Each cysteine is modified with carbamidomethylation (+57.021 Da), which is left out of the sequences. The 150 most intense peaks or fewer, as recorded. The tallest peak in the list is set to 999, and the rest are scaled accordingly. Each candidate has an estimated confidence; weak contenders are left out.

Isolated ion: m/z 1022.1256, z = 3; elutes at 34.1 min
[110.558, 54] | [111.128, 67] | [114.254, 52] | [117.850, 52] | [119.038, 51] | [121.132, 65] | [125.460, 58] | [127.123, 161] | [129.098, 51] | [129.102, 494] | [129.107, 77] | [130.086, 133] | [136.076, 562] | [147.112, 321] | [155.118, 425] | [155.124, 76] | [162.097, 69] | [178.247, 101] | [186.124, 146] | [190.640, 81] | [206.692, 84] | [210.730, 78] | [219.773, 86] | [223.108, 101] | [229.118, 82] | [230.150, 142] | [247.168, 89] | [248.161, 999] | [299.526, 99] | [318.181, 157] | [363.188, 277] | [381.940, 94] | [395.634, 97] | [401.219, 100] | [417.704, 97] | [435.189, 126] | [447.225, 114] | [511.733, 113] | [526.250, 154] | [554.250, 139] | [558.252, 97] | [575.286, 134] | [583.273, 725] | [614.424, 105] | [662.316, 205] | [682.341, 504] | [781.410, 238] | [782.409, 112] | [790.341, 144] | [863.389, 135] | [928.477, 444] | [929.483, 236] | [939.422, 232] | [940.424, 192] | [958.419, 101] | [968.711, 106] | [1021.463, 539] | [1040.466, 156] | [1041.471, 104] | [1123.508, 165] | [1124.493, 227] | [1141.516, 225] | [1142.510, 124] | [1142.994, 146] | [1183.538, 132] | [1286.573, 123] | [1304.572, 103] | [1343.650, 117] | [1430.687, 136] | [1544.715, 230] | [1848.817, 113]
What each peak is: a1 127.123, y1-H2O 129.102, y1-NH3 130.086, Y immonium 136.076, y1 147.112, b1 155.118, int(GK) 186.124, y2-H2O 230.150, y2 248.161, b2 318.181, y3 363.188, int(VGYD) 435.189, b3 447.225, b8-H2O(2+) 511.733, y4 526.250, b4-NH3 558.252, b4 575.286, y5 583.273, b5 662.316, y6 682.341, y7 781.410, y7 iso1 782.409, y8 928.477, y8 iso1 929.483, b7 939.422, b7 iso1 940.424, b8 1040.466, b8 iso1 1041.471, b9-H2O 1123.508, b9-NH3 1124.493, b9 1141.516, b9 iso1 1142.510, b10-H2O 1286.573, b10 1304.572, y12 1343.650, y13 1430.687, y14 1544.715
Call: (+26.02)-KYEQSYNTTYSENSDDGKFVVGYDTK
Match probability: 0.90
Calculated monoisotopic mass: 3063.3622 Da | Precursor mass error: -2.3 ppm

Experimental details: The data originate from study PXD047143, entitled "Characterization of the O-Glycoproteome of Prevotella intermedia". Source species: Prevotella intermedia ATCC 25611 = DSM 20706. Sample details: strain: ATCC 25611. Protein cleavage by trypsin. Measurements were performed with Orbitrap Fusion Lumos as the instrument.